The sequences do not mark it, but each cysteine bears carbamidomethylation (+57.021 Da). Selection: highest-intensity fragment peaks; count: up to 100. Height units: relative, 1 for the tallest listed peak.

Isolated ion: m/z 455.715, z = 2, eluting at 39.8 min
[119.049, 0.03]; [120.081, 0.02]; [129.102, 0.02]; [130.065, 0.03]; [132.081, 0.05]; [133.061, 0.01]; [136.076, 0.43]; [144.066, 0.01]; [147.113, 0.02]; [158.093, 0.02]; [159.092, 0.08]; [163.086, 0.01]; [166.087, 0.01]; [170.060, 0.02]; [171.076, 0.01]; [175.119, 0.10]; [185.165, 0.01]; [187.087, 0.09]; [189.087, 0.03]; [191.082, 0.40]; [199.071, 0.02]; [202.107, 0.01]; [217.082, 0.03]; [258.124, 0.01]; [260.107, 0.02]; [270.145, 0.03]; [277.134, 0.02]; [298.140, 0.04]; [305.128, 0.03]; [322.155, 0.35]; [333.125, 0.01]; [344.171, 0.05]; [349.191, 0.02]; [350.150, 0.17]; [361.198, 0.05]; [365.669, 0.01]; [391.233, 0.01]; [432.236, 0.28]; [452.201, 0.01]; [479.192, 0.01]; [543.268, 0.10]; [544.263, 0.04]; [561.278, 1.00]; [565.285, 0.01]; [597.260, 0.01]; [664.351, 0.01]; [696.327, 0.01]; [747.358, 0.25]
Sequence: YWEAWR
Probability correct: 0.99
Mods: none
Chemical formula: C45H55N11O10
Calculated mass: 909.4133 Da
Explained intensity: 72%
Bond coverage: 5 of 5
Order not fixed by the main ion series: none
Explained peaks:
136.08,Y immonium
158.09,y1-NH3+
159.09,W immonium
175.12,y1+
258.12,internal AW
322.16,a2+
344.17,y2-NH3+
350.15,b2+
361.20,y2+
365.67,y5-NH3++
432.24,y3+
479.19,b3+
543.27,y4-H2O+
561.28,y4+
747.36,y5+

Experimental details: The sample derives from Homo sapiens. Fragmentation method: HCD.